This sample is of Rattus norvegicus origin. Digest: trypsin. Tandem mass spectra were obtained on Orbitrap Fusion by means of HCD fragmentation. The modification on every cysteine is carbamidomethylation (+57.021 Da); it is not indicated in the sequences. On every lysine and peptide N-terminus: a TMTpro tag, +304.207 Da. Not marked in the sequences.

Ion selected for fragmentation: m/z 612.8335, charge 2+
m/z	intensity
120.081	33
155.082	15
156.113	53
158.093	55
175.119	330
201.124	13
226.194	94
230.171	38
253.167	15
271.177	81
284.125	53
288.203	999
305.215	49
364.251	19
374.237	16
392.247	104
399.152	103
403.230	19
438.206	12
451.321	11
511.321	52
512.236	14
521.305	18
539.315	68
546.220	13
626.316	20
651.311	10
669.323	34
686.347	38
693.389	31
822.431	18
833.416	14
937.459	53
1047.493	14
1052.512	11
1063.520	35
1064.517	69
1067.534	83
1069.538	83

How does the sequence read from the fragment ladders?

Precursor m/z = 612.8335, charge = 2+, neutral mass = 1223.652 Da.

y series, C-terminal residue first, counted from water plus a proton (19.018):
y1 175.119: +156.101 = R
y2 288.203: +113.084 = L/I
y3 403.230: +115.027 = D
y(n) 686.347: +283.117 = possibly P + W
y(n) 833.416: +147.069 = F
From the last y ion to the intact peptide (MH+): 391.24 = S with the terminal +304.21

Reading from the N-terminal end, the b series starts at a proton (1.007):
b1 392.247: +391.240 = S with the terminal +304.21
b2 539.315: +147.068 = F
b4 693.389: +154.074 = possibly G + P
b5 822.431: +129.042 = E
b6 937.459: +115.028 = D
How far from the last b ion to MH+ minus water? 269.19 = possibly L/I + R

Combined: SF{154.074}EDLR. These steps give only the mass of each gap. Read L as L or I.

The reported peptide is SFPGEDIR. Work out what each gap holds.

154.074 = PG (calculated 154.074)
Whole peptide: calculated 1223.647 Da, measured 1223.652.

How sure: 0.99
Ions assigned:
mz,ion
120.081,imm(F)
155.082,internal PG
158.093,y(1)-NH3
175.119,y(1)
271.177,y(2)-NH3
284.125,internal PGE
288.203,y(2)
305.215,cleaved tag
364.251,a(1)
392.247,b(1)
399.152,internal PGED
403.230,y(3)
511.321,a(2)
512.236,internal PGEDI
521.305,b(2)-H2O
539.315,b(2)
669.323,y(6)-NH3
686.347,y(6)
693.389,b(4)
822.431,b(5)
833.416,y(7)
937.459,b(6)